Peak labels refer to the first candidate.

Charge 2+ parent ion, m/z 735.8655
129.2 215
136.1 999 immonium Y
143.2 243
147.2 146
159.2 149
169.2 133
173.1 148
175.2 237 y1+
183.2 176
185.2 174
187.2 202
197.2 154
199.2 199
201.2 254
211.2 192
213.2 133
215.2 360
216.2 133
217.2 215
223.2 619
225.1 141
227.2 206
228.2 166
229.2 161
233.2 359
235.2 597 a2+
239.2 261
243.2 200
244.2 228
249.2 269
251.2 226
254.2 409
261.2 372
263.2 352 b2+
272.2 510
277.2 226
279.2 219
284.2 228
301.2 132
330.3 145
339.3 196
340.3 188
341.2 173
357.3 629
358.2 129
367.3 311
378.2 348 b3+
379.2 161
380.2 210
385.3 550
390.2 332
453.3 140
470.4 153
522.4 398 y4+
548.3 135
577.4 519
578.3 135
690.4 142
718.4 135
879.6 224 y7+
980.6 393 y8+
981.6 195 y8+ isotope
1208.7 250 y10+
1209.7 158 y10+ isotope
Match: VYDITNQDTFVR
Est. probability: 99%
Alternative assignments: none close
Modifications: none | Formula: C65H99N17O22 | Calculated mass: 1469.7151 Da | Mass error: +0.9 ppm | Bonds covered: 6 of 11 | Taxon: Apis mellifera | Peptide ends: one end was not made by the enzyme | Stretches of unproven order: V1-Y2, N6-D8, T9-V11

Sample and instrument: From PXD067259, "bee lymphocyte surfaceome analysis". Sample from Apis mellifera. The sample: material: hemocytes; extract: cell-surface tryptic shaving peptides. Enzyme used for proteolysis: trypsin. Instrument and fragmentation method: Orbitrap Exploris 240, HCD. Fragment tolerance: 0.5 m/z.